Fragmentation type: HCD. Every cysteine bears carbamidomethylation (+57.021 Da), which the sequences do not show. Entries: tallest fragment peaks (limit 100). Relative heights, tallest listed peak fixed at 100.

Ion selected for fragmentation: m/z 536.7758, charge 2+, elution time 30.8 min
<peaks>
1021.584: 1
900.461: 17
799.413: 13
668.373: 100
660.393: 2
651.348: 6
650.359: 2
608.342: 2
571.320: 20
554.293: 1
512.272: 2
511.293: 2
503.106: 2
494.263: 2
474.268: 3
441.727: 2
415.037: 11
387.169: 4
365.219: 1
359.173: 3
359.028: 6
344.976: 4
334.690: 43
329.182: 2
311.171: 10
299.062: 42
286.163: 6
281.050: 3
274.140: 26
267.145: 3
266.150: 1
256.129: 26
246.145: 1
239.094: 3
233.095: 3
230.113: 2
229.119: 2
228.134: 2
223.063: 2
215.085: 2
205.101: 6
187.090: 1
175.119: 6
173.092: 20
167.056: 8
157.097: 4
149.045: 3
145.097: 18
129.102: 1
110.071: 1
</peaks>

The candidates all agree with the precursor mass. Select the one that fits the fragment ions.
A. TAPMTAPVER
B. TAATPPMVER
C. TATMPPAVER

The peptide is TATMPPAVER (C).

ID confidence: 99%
Interpreted peaks: 145.097 -> a2, 173.092 -> b2, 175.119 -> y1, 205.101 -> int. TM-CO, 215.085 -> int. TM-H2O, 229.119 -> int. VE, 233.095 -> int. TM, 246.145 -> a3, 256.129 -> b3-H2O, 266.150 -> int. PPA, 274.140 -> b3, 286.163 -> y5^2, 334.690 -> y6^2, 365.219 -> int. PPAV, 387.169 -> b4-H2O, 441.727 -> y8-H2O^2, 474.268 -> y4, 494.263 -> int. PPAVE, 554.293 -> y5-NH3, 571.320 -> y5, 650.359 -> y6-H2O, 651.348 -> y6-NH3, 668.373 -> y6, 799.413 -> y7, 900.461 -> y8